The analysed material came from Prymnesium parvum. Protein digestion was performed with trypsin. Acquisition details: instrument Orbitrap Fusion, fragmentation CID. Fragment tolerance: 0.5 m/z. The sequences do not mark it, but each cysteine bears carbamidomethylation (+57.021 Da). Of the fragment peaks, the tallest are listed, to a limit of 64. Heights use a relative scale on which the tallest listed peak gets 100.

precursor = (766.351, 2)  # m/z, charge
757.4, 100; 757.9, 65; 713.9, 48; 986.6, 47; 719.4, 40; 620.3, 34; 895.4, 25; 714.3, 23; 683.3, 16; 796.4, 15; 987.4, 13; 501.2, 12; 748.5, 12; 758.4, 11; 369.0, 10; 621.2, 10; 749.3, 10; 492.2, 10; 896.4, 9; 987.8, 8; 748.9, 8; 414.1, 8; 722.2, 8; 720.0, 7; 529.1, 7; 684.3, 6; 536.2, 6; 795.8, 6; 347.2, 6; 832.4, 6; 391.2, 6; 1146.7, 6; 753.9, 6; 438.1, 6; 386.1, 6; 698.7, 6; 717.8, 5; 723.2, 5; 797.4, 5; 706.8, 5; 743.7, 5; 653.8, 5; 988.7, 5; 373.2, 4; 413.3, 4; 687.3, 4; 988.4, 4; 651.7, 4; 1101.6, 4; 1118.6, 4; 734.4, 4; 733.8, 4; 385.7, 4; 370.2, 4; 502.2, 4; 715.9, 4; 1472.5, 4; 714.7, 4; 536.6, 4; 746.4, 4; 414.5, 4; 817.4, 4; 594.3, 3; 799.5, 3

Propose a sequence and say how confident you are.
QPCCPGLVQTTDR
Confidence in the match: 0.99
Close rivals: none in contention

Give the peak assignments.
{"b3-NH3": 369.0, "y3-H2O": 373.2, "b3": 386.1, "y3": 391.2, "y4": 492.2, "b4-NH3": 529.1, "y5": 620.3, "y5 isotope": 621.2, "y11^2+": 653.8, "b6-NH3": 683.3, "b6-NH3 isotope": 684.3, "y6": 719.4, "prec-H2O^2+": 757.4, "b7-NH3": 796.4, "b7-NH3 isotope": 797.4, "y7": 832.4, "b8-NH3": 895.4, "b8-NH3 isotope": 896.4, "y9": 986.6, "y9 isotope": 987.4, "y10": 1146.7}

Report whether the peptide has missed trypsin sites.
None were missed.

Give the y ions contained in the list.
y3, y4, y5, y6, y7, y9, y10 and y11.

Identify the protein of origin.
GH16 domain-containing protein (AB1Y20_003071, A0AB34JCJ9), residues 196 to 208.

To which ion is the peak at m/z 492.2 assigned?
Identity of m/z 492.2: y4 - the last 4 residues (TTDR), charge 1+.